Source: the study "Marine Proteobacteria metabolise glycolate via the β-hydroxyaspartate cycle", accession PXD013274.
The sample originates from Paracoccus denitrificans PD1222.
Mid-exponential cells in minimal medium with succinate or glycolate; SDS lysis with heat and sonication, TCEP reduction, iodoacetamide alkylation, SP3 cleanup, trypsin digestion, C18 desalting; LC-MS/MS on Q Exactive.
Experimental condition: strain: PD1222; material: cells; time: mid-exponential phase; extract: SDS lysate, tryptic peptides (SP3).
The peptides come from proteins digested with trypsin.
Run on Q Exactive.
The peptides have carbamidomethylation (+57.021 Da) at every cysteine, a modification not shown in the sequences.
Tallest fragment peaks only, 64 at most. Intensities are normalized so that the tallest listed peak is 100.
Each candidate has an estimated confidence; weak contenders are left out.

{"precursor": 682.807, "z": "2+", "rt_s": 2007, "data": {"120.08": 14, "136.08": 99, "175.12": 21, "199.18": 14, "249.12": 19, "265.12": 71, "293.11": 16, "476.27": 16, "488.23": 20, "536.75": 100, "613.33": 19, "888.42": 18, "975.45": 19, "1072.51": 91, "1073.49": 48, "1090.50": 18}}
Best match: YEPSGSMHGLMR, 0.99
PTMs: none
Elemental formula: C57H89N17O18S2
Bond coverage: 6 of 11
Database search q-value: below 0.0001
From protein: Threonine--tRNA ligase (thrS, A1B0M2)
Measured neutral mass: 1363.599 Da
Peak annotations: 136.08 -> immonium Y; 175.12 -> y1; 265.12 -> a2; 293.11 -> b2; 476.27 -> y4; 488.23 -> y9(2+); 536.75 -> y10(2+); 613.33 -> y5; 888.42 -> y8; 975.45 -> y9; 1072.51 -> y10